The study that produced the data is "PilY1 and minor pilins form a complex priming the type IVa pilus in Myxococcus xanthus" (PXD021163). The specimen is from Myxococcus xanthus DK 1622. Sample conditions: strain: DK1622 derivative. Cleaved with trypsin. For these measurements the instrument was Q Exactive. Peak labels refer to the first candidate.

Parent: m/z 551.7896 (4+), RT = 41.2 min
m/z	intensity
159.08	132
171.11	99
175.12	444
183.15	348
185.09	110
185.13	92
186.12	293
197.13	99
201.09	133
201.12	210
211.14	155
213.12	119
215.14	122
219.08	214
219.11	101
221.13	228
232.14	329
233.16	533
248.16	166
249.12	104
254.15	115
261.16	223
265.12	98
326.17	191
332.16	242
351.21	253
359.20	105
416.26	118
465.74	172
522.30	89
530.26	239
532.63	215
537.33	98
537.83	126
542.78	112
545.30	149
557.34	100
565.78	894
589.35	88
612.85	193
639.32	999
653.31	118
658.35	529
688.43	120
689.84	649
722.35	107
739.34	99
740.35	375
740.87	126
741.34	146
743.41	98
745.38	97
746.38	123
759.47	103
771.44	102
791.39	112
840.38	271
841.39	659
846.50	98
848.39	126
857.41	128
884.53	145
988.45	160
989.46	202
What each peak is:
175.12: y(1) +R
416.26: y(4) +GLA
545.30: y(5) +E
351.21: y(6)++ +R
465.74: y(8)++ +ND
530.26: y(9)++ +E
565.78: y(10)++ +A
639.32: y(11)++ +F
689.84: y(12)++ +T
848.39: y(15)++ +DTT
171.11: b(2) +IG
326.17: PID internal
Interpretation: IGKPIDTTTFAENDREGLAR
ID confidence: 0.99
Mods: none; Formula: C94H154N28O33; Theoretical neutral mass: 2203.1233 Da; Intensity explained: 32%; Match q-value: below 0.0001; Source protein: 1-acyl-sn-glycerol-3-phosphate acyltransferase (MXAN_3330, Q1D744); Protein positions: 202-221; Protein's organism: Myxococcus xanthus; Observed mass: 2203.129 Da; Residues the ladder does not order: I1-G2, K3-I5, D6-T8, N13-D14, G17-A19